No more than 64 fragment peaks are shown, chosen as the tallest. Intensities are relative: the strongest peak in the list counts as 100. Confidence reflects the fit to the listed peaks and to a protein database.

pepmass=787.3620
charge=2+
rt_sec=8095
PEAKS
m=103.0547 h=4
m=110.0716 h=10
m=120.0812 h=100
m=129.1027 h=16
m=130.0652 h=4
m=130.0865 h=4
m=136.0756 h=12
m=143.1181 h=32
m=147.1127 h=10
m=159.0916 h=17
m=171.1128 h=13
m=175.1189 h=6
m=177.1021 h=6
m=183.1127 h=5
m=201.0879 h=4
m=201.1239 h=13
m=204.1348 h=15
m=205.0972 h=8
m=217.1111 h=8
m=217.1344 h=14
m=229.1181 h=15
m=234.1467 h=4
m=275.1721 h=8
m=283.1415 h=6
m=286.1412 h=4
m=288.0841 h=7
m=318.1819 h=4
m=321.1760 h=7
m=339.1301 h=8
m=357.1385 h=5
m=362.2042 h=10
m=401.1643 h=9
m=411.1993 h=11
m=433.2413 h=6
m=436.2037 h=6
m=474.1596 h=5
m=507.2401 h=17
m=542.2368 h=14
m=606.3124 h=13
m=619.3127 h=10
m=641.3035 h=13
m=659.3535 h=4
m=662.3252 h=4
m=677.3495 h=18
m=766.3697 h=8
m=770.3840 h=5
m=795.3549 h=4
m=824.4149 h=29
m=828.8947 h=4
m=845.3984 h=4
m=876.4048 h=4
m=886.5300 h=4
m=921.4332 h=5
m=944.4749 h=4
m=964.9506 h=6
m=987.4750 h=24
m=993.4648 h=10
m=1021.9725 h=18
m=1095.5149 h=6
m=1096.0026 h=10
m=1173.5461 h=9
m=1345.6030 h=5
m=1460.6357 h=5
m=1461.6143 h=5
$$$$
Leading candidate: IDGDWYFAVADSSK
P(correct): 0.99
Mods: none
Elemental formula: C72H100N16O24
Calculated monoisotopic mass: 1572.7096 Da
Precursor error: -0.1 ppm
Matched intensity: 52%
Bond coverage: 13 of 13
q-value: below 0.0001
Protein: Leucine-rich repeat LGI family member 3 (LGI3, Q8N145)
Protein positions: 337-350
Precursor neutral mass: 1572.709 Da
Peak assignments: 120.0812: Imm-F, 129.1027: y1-H2O, 130.0865: y1-NH3, 136.0756: Imm-Y, 147.1127: y1, 159.0916: Imm-W, 201.1239: a2, 229.1181: b2, 234.1467: y2, 286.1412: b3, 288.0841: int DGD, 321.1760: y3, 401.1643: b4, 436.2037: y4, 474.1596: int DGDW, 507.2401: y5, 606.3124: y6, 677.3495: y7, 824.4149: y8, 987.4750: y9, 1173.5461: y10, 1345.6030: y12, 1460.6357: y13
Probable co-eluting peptide: GLFGGSGQTFDREELFGEASAGK (3+), giving 171.1128: b2, 204.1348: y2, 275.1721: y3, 318.1819: b3, 362.2042: y4, 433.2413: y5, 766.3697: y8

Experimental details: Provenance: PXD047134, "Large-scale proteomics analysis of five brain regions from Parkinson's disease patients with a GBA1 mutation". Source organism: Homo sapiens. The sample: material: brain tissue; clinical group: idiopathic Parkinson's disease. Digestion was done with trypsin. Instrument: Q Exactive HF; fragmentation: HCD.